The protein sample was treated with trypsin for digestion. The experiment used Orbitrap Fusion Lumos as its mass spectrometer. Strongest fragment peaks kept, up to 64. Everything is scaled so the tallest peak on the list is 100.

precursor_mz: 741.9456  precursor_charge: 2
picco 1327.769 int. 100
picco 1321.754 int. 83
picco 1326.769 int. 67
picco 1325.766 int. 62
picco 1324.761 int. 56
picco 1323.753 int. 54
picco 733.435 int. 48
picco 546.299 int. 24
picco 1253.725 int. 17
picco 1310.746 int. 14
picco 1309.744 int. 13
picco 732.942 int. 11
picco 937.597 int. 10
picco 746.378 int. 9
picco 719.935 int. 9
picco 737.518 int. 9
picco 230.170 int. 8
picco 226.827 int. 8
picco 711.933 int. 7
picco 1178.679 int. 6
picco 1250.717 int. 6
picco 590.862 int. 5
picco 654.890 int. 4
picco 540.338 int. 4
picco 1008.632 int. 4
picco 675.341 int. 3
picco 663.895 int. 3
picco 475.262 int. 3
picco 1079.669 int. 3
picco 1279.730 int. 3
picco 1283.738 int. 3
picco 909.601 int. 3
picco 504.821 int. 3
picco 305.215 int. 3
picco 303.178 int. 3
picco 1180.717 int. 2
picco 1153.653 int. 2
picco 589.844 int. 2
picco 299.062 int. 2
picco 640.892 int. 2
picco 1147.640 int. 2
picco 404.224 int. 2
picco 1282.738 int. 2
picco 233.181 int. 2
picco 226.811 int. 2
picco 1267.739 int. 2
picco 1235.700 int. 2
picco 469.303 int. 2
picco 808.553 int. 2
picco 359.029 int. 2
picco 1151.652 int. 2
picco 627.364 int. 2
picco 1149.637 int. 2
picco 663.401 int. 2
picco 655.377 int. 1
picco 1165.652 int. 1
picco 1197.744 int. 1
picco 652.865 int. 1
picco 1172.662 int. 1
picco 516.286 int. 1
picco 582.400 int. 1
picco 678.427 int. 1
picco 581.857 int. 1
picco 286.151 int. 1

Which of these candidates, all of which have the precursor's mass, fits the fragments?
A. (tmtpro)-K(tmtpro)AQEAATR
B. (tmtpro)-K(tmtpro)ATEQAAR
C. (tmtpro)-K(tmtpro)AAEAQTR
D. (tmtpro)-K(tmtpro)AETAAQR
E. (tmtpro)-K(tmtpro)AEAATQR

E, i.e. (tmtpro)-K(tmtpro)AEAATQR. For the b and y ions, the match counts are 5 for A, 6 for B, 11 for C, 10 for D and 16 for E.

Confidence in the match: confident, 99%
Annotated peaks: y2+ = 303.178, y3+ = 404.224, y4+ = 475.262, y5+ = 546.299, y6+ = 675.341, y7+ = 746.378, b1+ = 737.518, b2+ = 808.553, b3+ = 937.597, b4+ = 1008.632, b4++ = 504.821, b5+ = 1079.669, b5++ = 540.338, b6+ = 1180.717, b6++ = 590.862, b7++ = 654.890, y2-NH3+ = 286.151, b6-H2O++ = 581.857, a3+ = 909.601, p-H2O++ = 732.942, p-NH3++ = 733.435, intact tag = 305.215